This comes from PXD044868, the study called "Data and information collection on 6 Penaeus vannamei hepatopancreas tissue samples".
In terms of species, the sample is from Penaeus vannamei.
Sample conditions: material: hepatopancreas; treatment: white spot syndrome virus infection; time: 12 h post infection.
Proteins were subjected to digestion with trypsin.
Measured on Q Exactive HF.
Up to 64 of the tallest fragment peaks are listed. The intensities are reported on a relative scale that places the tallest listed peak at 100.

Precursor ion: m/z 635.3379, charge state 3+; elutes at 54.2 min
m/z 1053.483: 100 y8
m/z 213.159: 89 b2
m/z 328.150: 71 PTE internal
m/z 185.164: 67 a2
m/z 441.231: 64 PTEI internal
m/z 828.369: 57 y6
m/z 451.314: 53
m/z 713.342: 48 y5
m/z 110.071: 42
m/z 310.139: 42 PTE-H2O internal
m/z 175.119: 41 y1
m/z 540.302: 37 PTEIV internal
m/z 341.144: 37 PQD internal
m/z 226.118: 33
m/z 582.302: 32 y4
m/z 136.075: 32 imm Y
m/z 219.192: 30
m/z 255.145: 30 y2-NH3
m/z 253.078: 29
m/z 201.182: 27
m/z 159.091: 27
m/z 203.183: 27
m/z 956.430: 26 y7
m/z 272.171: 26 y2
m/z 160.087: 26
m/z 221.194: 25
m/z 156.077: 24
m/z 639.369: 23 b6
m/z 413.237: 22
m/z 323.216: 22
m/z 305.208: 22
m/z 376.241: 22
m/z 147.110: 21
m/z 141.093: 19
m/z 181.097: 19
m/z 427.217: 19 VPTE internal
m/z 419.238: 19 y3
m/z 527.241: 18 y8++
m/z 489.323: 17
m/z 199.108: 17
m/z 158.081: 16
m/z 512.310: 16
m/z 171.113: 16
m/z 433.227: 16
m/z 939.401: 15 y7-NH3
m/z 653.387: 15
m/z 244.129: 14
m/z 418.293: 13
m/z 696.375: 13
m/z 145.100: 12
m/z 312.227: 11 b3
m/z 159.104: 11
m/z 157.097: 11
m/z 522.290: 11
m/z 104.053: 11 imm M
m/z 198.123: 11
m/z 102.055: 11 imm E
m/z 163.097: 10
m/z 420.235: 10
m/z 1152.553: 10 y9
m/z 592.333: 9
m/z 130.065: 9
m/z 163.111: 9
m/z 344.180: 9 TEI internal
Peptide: VLVPTEIVPQDMYFPR
Estimated confidence: 99%
Modifications: none; Formula: C89H138N20O24S; Calculated monoisotopic mass: 1902.9914 Da; Precursor error: +0.3 ppm; Explained intensity: 56%; Backbone bonds with an ion: 12 of 15; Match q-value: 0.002; From protein: Uncharacterized protein (C7M84_022289, A0A3R7MS62); Protein's organism: Penaeus vannamei; Stretches of unproven order: V1-L2, P4-E6